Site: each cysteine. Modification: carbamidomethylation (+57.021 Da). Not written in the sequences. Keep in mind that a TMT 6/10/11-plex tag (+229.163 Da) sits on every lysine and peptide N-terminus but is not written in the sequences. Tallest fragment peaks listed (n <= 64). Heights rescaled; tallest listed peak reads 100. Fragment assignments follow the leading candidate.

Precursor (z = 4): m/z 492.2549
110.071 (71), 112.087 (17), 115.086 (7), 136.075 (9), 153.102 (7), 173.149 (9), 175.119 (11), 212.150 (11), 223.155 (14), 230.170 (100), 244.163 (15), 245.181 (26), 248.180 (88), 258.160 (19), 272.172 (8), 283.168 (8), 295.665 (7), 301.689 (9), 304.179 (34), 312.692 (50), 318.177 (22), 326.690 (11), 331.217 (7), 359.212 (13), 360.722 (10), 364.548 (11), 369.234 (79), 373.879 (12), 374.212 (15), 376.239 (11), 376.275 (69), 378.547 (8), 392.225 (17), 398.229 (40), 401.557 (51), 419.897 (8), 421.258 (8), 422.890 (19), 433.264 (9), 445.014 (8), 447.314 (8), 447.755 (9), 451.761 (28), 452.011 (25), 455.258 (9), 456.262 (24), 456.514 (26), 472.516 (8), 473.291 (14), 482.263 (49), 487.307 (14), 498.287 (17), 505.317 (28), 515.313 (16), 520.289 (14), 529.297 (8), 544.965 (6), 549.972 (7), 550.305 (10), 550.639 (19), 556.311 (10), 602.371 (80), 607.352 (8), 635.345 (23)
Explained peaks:
mz,ion
376.275,y1 +K
505.317,y2 +E
602.371,y3 +P
301.689,y3^2
359.212,b1 +E
515.313,b2 +R
258.160,b2^2
326.690,b3^2 +H
487.307,y2-H2O
421.258,y5-H3PO4^2
498.287,b2-NH3
635.345,b3-NH3
318.177,b3-NH3^2
331.217,a1
110.071,imm. H
112.087,imm. R-NH3
230.170,whole tag
Sequence: ERHIM(ox)DRT(ph)PEK
Reliability: very strong
Molecular formula: C74[13C]8H139N22[15N]2O27PS; Calculated monoisotopic mass: 1964.9909 Da; Explained intensity: 37%; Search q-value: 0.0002; Protein: Breast cancer anti-estrogen resistance protein 3 (BCAR3, O75815); Species: Homo sapiens; Observed mass: 1964.990 Da; Order not fixed by the main ion series: I4-T8

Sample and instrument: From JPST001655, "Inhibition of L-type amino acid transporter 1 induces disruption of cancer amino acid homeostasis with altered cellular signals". The material is from Homo sapiens. Experimental condition: material: biliary tract cancer cells; strain: KKU-100; time: 15 min; extract: Fe(III)-IMAC phosphopeptide enrichment. The protease here was trypsin. Run on Q Exactive.